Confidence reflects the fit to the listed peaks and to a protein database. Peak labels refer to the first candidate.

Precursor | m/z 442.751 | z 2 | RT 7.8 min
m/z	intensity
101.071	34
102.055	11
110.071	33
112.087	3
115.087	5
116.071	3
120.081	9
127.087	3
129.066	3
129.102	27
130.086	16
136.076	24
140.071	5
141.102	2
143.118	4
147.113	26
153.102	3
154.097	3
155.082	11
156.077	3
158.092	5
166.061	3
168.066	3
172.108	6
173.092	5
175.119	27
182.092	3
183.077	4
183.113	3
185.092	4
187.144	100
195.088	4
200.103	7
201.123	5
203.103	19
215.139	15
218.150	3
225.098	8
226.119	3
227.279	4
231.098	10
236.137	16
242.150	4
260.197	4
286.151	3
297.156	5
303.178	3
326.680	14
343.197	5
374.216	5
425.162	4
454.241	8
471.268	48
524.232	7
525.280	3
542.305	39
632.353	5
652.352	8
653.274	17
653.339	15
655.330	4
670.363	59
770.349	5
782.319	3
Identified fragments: 175.119 y_1 +R, 303.178 y_2 +Q, 374.216 y_3 +A, 471.268 y_4 +P, 236.137 y_4++, 542.305 y_5 +A, 670.363 y_6 +Q, 215.139 b_2 +TL, 343.197 b_3 +Q, 158.092 y_1-NH3, 286.151 y_2-NH3, 454.241 y_4-NH3, 525.280 y_5-NH3, 653.339 y_6-NH3, 187.144 a_2, 172.108 int(QA-CO), 200.103 int(QA), 242.150 int(LQ), 297.156 int(QAP), 101.071 immonium Q, 112.087 immonium R-NH3
Likeliest peptide: TLQAPAQR (secure, 99%)
Modified residues: none
Theoretical neutral mass: 883.4876 Da
Matched intensity: 55%
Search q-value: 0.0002
Neutral mass: 883.487 Da
Specificity: one end was not made by the enzyme

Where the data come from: Cleavage enzyme: trypsin. Tandem mass spectra were obtained by HCD.